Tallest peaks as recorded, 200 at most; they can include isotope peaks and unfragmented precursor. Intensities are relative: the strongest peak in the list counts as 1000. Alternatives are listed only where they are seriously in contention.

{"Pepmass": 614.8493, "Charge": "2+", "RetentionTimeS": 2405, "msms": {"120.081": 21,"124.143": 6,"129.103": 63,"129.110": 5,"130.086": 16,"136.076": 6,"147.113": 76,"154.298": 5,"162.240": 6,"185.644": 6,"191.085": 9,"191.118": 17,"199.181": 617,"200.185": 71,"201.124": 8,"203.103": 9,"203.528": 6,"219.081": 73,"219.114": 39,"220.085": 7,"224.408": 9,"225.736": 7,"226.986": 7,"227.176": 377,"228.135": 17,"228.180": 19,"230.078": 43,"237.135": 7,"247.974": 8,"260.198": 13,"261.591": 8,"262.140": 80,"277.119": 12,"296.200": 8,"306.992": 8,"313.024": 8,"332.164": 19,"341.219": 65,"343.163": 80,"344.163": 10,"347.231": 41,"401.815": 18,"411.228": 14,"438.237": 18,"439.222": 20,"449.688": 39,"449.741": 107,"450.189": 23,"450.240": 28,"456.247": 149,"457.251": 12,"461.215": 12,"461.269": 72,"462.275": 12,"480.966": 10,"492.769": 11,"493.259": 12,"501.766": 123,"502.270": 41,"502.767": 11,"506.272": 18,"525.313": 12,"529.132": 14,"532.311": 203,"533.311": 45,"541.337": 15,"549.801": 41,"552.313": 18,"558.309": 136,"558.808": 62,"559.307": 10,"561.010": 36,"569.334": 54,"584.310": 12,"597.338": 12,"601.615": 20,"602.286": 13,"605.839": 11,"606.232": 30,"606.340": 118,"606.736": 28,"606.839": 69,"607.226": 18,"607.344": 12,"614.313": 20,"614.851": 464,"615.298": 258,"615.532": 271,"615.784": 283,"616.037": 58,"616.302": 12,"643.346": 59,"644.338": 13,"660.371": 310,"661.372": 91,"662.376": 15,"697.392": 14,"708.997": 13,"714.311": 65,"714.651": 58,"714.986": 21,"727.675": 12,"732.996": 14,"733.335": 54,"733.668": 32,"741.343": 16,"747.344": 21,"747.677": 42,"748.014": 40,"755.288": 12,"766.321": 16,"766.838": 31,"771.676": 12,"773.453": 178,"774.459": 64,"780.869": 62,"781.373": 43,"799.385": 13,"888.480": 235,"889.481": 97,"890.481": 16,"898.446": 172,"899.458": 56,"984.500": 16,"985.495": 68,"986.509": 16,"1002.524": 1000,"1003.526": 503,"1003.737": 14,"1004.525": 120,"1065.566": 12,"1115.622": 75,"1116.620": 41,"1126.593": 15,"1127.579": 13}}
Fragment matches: 147.113 = y1 +K, 260.198 = y2 +L, 347.231 = y3 +S, 461.269 = y4 +N, 532.311 = y5 +A, 660.371 = y6 +Q, 773.453 = y7 +L, 888.480 = y8 +D, 1002.524 = y9 +N, 501.766 = y9++, 1115.622 = y10 +L, 558.309 = y10++, 227.176 = b2 +LL, 341.219 = b3 +N, 456.247 = b4 +D, 569.334 = b5 +L, 697.392 = b6 +Q, 129.103 = y1-H2O, 130.086 = y1-NH3, 643.346 = y6-NH3, 985.495 = y9-NH3, 493.259 = y9-NH3++, 549.801 = y10-NH3++, 438.237 = b4-H2O, 439.222 = b4-NH3, 1065.566 = b10-NH3, 199.181 = a2, 541.337 = a5, 605.839 = parent-H2O++, 606.340 = parent-NH3++, 614.851 = parent++, 201.124 = int(SL), 228.135 = int(LN), 230.078 = int(ND), 343.163 = int(LND), 200.185 = a2 isotope, 228.180 = b2 isotope, 344.163 = int(LND) isotope, 457.251 = b4 isotope, 462.275 = y4 isotope, 502.270 = y9++ isotope, 502.767 = y9++ 2nd isotope, 533.311 = y5 isotope, 558.808 = y10++ isotope, 559.307 = y10++ 2nd isotope, 606.839 = parent-NH3++ isotope, 607.344 = parent-NH3++ 2nd isotope, 661.372 = y6 isotope, 662.376 = y6 2nd isotope, 774.459 = y7 isotope, 889.481 = y8 isotope, 890.481 = y8 2nd isotope, 1003.526 = y9 isotope, 1004.525 = y9 2nd isotope, 1116.620 = y10 isotope
Sequence: LLNDLQANSLK
ID confidence: confident
Modified residues: none
Elemental formula: C53H93N15O18
Calculated monoisotopic mass: 1227.6823 Da
Precursor mass error: +1.4 ppm
Matched intensity: 70%
Bond coverage: 10 of 10
Protein match: Regulator of G-protein signaling 1 (RGS1, Q08116)
Location: 199-209
Species: Homo sapiens
Measured neutral mass: 1227.684 Da
Residues the ladder does not order: none

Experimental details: In terms of species, the sample is from Homo sapiens. The method of fragmentation was HCD.